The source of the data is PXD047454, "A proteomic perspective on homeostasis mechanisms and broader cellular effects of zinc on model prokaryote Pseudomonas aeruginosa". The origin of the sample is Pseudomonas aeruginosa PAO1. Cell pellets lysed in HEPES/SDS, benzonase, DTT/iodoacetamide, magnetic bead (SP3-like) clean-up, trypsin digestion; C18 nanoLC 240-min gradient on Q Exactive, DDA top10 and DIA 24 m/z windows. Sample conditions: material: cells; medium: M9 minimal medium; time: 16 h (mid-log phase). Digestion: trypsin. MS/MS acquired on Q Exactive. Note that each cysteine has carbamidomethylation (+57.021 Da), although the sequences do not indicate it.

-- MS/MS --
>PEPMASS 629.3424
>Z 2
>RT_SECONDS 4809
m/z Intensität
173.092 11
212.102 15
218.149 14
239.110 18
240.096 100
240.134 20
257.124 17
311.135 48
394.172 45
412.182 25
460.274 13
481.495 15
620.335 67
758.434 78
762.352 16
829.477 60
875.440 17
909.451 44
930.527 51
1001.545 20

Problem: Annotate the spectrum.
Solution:
b2-NH3	240.096
y7	758.434
prec-H2O^2	620.335
y8	829.477
y9	930.527
b3-NH3	311.135
b9-H2O	909.451
b4-NH3	412.182
y10	1001.545
b2-H2O	239.110
b2	257.124
y2	218.149
y4	460.274
int(AT)	173.092

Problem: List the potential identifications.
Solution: QQATAGLQELAK - very strong